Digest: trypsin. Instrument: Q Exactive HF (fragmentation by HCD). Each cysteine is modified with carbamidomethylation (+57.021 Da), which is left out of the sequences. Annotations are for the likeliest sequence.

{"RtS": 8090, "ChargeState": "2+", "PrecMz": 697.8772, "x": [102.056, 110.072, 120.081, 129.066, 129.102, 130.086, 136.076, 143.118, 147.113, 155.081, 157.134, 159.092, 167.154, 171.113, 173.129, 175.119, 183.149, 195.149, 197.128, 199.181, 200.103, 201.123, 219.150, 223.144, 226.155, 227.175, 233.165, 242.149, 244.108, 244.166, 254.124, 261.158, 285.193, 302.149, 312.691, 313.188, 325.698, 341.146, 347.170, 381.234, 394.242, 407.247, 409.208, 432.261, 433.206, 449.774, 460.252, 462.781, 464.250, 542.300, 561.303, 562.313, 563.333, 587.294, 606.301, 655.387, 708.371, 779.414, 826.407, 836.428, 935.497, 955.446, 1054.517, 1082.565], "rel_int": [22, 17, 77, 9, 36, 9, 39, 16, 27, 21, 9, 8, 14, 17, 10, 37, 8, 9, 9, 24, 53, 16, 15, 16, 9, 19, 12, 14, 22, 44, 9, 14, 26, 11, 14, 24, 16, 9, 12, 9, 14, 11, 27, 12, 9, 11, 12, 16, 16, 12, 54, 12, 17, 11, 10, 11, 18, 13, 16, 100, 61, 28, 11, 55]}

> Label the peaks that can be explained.
| m/z | ion |
|---|---|
| 175.119 | y1 +R |
| 563.333 | y5 |
| 836.428 | y8 +GSE |
| 935.497 | y9 +V |
| 1082.565 | y10 +F |
| 129.066 | b2 +AG |
| 200.103 | b3 +A |
| 313.188 | b4 +L |
| 460.252 | b5 +F |
| 285.193 | a4 |
| 432.261 | a5 |
| 242.149 | internal GAL |
| 102.056 | immonium E |
| 120.081 | immonium F |

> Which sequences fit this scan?
  AGALFVGSEGAIFR [99%]

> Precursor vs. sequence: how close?
With a calculated m/z of 697.8750, the error comes to +3.2 ppm.

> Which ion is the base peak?
m/z 836.428 is identified as y8, representing the last 8 residues (GSEGAIFR), charge 1+.

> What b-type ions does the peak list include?
b2, b3, b4 and b5.